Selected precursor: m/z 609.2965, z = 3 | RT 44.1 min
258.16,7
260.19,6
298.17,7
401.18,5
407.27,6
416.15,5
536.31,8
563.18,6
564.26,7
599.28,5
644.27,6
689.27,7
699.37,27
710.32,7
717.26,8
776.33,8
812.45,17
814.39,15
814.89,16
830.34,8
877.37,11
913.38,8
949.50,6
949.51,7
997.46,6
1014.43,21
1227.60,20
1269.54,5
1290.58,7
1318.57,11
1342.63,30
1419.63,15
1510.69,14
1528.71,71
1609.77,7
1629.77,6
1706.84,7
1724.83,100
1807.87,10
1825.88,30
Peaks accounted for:
y2: 260.19
VWD internal: 401.18
y3: 407.27
YDH internal: 416.15
y4: 536.31
b9^2: 564.26
b5: 599.28
y5: 699.37
b11^2: 710.32
PVWDYD internal: 776.33
y6: 812.45
y12^2: 814.39
y12^2 iso1: 814.89
b7: 877.37
y7: 949.51
b8: 1014.43
y9: 1227.60
b10: 1290.58
y10: 1342.63
b11: 1419.63
y11-H2O: 1510.69
y11: 1528.71
y12-H2O: 1609.77
y13-H2O: 1706.84
y13: 1724.83
precursor: 1825.88
Candidate: TPVWDYDHLYEFLK (secure)
Calculated monoisotopic mass: 1824.8723 Da; Error: -2.5 ppm; Matched intensity: 83%; Bond coverage: 11 of 13; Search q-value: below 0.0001; Neutral mass: 1824.868 Da

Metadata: The origin of the sample is Caulobacter vibrioides NA1000. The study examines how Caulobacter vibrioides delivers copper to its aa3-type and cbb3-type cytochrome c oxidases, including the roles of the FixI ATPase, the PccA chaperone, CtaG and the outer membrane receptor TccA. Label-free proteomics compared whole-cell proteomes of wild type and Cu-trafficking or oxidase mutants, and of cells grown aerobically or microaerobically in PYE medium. Recorded for this sample: strain: NA1000; material: whole cells. Enzyme: trypsin. Instrument for these spectra: timsTOF Pro.